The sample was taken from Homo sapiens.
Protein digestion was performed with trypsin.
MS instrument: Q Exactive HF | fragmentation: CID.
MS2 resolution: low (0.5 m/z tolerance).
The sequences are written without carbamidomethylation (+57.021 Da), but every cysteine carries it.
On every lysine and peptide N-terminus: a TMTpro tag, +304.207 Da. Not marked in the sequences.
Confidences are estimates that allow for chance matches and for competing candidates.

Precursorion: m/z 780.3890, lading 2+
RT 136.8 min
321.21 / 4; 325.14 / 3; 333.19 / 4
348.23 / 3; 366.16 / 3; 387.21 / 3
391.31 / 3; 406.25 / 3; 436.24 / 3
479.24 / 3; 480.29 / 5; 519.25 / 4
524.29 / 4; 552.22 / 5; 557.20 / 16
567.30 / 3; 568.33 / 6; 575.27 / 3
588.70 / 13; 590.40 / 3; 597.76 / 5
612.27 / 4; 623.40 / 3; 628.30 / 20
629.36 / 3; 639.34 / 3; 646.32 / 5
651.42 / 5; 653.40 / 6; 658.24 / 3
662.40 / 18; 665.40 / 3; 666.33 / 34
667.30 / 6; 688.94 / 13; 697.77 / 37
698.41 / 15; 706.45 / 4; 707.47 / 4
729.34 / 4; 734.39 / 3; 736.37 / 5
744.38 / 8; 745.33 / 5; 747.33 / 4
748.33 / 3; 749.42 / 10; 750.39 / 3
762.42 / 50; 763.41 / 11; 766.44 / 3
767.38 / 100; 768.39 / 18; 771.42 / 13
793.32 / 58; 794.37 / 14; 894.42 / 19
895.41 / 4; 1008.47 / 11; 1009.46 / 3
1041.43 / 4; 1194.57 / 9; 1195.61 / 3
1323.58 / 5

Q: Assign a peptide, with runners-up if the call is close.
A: DVFTPGSWEAF (0.99)

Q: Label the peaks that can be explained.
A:
m/z 767.38: b4
m/z 793.32: y7
m/z 666.33: b3
m/z 894.42: y8
m/z 768.39: b4 M+1
m/z 794.37: y7 M+1
m/z 771.42: precursor-H2O++
m/z 1008.47: b7
m/z 749.42: b4-H2O
m/z 1194.57: b8
m/z 667.30: b3 M+1
m/z 552.22: y4
m/z 1323.58: b9
m/z 895.41: y8 M+1
m/z 519.25: b2
m/z 1041.43: y9
m/z 639.34: y5
m/z 1009.46: b7 M+1
m/z 1195.61: b8 M+1
m/z 366.16: y3

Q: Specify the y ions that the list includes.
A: y3, y4, y5, y7, y8 and y9.

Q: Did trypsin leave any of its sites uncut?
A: Missed sites: 0.